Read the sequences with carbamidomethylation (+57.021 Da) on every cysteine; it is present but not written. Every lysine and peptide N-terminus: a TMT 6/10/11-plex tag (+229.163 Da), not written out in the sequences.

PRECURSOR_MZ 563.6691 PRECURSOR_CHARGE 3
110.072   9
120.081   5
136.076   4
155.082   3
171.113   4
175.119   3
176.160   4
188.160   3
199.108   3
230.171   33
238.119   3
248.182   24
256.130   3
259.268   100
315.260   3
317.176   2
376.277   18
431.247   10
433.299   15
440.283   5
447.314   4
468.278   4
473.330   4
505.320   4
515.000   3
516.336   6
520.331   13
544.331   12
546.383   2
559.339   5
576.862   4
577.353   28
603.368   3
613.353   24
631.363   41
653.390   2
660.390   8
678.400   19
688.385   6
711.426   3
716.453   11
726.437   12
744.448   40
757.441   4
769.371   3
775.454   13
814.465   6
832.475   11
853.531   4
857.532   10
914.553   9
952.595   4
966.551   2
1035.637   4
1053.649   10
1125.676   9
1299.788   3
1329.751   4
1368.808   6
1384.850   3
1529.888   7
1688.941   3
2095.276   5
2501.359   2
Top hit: SNISLIGPTGSGK (confidence 0.99)
Modifications: only the fixed ones | Intensity explained: 58% | Cleavages seen: 11 of 12 | Protein match: ATP-dependent Clp protease ATP-binding subunit ClpX (clpX, P50866) | Position in protein: 110-122 | Organism: Bacillus subtilis | Neutral mass: 1687.985 Da | Order taken from the database: S1-N2
Identified fragments: internal GP = 155.082 | internal IG = 171.113 | internal PT = 199.108 | cleaved tag = 230.171 | internal GPT-H2O = 238.119 | internal GPT = 256.130 | y1 = 376.277 | b2 = 431.247 | y2 = 433.299 | a3 = 516.336 | y3 = 520.331 | b3 = 544.331 | y4-H2O = 559.339 | y4 = 577.353 | a4 = 603.368 | b4-H2O = 613.353 | b4 = 631.363 | y5-H2O = 660.390 | y5 = 678.400 | a5 = 716.453 | b5-H2O = 726.437 | b5 = 744.448 | y6-H2O = 757.441 | y6 = 775.454 | y7-H2O = 814.465 | y7 = 832.475 | b6 = 857.532 | b7 = 914.553

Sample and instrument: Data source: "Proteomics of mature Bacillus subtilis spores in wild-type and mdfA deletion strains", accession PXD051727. The sample was taken from Bacillus subtilis PY79. Experimental condition: strain: PY79; material: mature spores; extract: high pH reversed-phase peptide fraction; fraction: 6. The protease used was trypsin. The data come from Orbitrap Fusion.